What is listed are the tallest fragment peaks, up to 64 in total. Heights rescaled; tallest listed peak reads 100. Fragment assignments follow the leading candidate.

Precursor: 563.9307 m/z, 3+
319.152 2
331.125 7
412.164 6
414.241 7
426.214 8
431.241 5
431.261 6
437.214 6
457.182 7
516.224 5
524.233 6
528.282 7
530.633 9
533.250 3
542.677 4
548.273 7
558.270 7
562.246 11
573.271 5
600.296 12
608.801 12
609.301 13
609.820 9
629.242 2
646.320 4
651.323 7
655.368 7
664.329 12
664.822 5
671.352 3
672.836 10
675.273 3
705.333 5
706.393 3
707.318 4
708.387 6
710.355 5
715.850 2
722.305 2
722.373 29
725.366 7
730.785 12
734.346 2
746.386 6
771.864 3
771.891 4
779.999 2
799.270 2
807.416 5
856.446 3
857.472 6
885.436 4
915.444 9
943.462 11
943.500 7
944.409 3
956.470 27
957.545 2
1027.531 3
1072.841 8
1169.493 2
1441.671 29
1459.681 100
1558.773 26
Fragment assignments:
457.182 → b4-NH3+
600.296 → y10-NH3++
608.801 → y10++
609.301 → y10++ isotope
655.368 → y5+
672.836 → y11++
725.366 → y6-NH3+
856.446 → y7+
1441.671 → y12-H2O+
1459.681 → y12+
Best candidate: MVDQSWSNSNKHTR (good, 90%)
PTMs: none
Molecular formula: C69H108N24O24S
Precursor error: +0.8 ppm
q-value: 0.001

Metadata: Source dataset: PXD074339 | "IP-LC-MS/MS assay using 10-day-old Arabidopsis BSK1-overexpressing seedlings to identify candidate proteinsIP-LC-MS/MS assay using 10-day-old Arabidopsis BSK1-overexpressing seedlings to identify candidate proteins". The origin of the sample is Arabidopsis thaliana. Cleavage enzyme: trypsin. Data were collected with CID fragmentation on timsTOF Pro.